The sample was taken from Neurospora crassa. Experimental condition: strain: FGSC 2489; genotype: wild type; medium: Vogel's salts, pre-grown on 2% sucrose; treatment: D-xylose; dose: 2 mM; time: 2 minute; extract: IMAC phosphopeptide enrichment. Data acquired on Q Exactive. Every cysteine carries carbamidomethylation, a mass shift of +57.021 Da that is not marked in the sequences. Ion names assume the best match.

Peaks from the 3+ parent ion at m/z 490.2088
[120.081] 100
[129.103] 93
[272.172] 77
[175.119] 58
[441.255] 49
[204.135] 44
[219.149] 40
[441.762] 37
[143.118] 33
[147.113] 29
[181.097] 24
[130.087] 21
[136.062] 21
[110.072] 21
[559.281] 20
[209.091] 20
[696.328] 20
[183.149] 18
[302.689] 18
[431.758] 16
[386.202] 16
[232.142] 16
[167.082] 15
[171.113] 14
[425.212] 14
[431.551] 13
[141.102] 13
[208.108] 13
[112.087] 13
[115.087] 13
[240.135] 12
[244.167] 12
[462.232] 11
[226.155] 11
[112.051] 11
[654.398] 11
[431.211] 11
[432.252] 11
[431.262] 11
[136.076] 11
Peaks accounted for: nothing assigned
ID: no confident match
Observed mass: 1467.605 Da